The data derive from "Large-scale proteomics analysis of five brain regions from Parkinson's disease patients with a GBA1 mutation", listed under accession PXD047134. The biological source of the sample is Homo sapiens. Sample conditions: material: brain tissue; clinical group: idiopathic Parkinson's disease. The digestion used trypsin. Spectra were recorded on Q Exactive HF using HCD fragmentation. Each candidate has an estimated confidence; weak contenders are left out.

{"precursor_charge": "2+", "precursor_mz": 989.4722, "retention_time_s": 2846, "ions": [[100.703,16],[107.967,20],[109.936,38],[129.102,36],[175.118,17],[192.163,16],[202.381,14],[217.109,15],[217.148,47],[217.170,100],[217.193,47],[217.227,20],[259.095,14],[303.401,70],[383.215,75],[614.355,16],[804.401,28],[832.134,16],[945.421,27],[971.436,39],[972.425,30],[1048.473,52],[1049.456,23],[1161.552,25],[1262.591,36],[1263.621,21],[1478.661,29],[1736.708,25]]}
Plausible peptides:
#1 KIEESETIEDSSNQAAAR 0.90
Modified residues: none; Calculated mass: 1976.9287 Da; Precursor mass error: +0.6 ppm; Intensity explained: 21%; Cleavages seen: 6 of 17; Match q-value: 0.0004; Organism: Homo sapiens; Precursor neutral mass: 1976.930 Da; Residues the ladder does not order: K1-E4, S5-E6, E9-D10, S11-A17
Fragment annotation:
175.118,y1
804.401,y8
1048.473,y10
1161.552,y11
1262.591,y12
1478.661,y14